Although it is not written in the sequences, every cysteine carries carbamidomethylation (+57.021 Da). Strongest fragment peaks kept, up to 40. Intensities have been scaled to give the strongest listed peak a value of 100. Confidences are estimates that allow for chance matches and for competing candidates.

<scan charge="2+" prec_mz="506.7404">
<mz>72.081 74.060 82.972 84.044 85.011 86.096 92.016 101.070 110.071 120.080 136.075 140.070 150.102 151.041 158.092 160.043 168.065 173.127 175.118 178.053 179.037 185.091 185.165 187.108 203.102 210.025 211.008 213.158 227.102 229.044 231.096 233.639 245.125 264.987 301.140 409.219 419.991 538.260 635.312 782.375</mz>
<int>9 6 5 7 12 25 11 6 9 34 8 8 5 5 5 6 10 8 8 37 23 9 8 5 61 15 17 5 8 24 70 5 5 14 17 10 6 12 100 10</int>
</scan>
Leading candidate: TEFPEFSR
P(correct): 99%
Lower-ranked matches: none found
Chemical formula: C46H65N11O15
Precursor error: +0.1 ppm
Explained intensity: 52%
Backbone bonds with an ion: 5 of 7
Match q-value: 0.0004
Organism: Mus musculus
Termini: one end was not made by the enzyme
Peaks accounted for: 635.312 y5, 231.096 b2, 203.102 a2, 120.080 imm. F, 538.260 y4, 782.375 y6, 409.219 y3, 175.118 y1, 227.102 internal PE, 84.044 imm. E-H2O, 74.060 a1, 245.125 y2-NH3, 158.092 y1-NH3

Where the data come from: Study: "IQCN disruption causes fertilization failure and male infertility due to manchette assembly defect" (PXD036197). The analysed material came from Mus musculus. Recorded for this sample: strain: C57BL/6J; material: testis; time: 8 weeks of age; extract: calmodulin immunoprecipitation eluate. Digestion: trypsin. Run on Q Exactive HF. Fragment peaks have been charge-reduced to 1+ wherever their charge could be determined.